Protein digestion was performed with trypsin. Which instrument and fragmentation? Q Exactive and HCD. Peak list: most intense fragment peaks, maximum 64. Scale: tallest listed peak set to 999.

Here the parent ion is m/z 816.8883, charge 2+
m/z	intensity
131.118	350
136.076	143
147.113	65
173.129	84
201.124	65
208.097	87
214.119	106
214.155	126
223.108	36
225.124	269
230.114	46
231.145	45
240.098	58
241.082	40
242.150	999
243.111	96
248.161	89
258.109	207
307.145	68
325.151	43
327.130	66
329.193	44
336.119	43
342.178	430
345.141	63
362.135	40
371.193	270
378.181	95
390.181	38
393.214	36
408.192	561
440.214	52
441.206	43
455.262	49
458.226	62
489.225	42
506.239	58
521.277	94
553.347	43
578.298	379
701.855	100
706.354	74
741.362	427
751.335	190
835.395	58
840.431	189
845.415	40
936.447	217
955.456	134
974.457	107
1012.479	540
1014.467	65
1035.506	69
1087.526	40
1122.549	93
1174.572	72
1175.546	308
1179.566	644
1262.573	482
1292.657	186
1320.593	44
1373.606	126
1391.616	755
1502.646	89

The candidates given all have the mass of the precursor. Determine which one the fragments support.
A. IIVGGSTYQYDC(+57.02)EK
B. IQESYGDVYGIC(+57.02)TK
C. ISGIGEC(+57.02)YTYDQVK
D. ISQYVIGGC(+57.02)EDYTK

Answer: B (IQESYGDVYGIC(+57.02)TK). b and y ions matched in the spectrum: 1 for A, 15 for B, 2 for C and 3 for D.

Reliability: confident, 99%
Ions assigned:
136.076  Y immonium
147.113  y1
214.155  a2
225.124  b2-NH3
230.114  int QE-CO
240.098  int QE-H2O
242.150  b2
248.161  y2
258.109  int QE
327.130  int QES-H2O
336.119  int YGD
345.141  int QES
371.193  b3
390.181  y3-H2O
408.192  y3
440.214  b4-H2O
458.226  b4
521.277  y4
578.298  y5
741.362  y6
751.335  y13-H2O++
840.431  y7
955.456  y8
1012.479  y9
1175.546  y10
1262.573  y11
1373.606  y12-H2O
1391.616  y12
1502.646  y13-NH3
Another precursor seems to contribute: VNQIGSVTESLQAC(+57.02)K/2 at m/z 817.41, with b2 214.119, y2 307.145, b3 342.178, y3 378.181, b4 455.262, y4 506.239, y6 706.354, y7 835.395, y8 936.447, y10 1122.549, y11 1179.566, y12 1292.657